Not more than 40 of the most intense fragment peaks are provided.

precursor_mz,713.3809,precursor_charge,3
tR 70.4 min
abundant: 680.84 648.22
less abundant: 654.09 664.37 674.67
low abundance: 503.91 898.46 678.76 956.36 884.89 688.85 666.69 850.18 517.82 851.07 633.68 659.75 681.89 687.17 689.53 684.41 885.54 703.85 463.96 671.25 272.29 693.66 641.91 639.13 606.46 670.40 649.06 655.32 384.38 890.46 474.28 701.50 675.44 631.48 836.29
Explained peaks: y2 +PR = 272.29; y13++ = 898.46; b8-H3PO4++ = 517.82; b12-H3PO4++ = 884.89; precursor-H3PO4+++ = 680.84
Top hit: [+229.1629]-LPGNRPTS[+79.9663]PK[+229.1629]IS[+79.9663]PR
Probability: 40%
Other contenders: [+229.1629]-LPGNRPT[+79.9663]S[+79.9663]PK[+229.1629]ISPR [30%]; [+229.1629]-LPGNRPT[+79.9663]SPK[+229.1629]IS[+79.9663]PR [20%]
The fragments leave the site open.
Protein: Phosphodiesterase (Pde4b, Q8VBU5)
Residues: 35-48

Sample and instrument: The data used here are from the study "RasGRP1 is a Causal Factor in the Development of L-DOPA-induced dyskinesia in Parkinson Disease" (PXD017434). The sample was sourced from Mus musculus. Sample details: material: striatum; treatment: L-DOPA; extract: phosphopeptide enrichment (Fe-NTA). Proteins were subjected to digestion with trypsin. Instrument: Orbitrap Fusion; fragmentation: CID. MS2 resolution: low (0.5 m/z tolerance).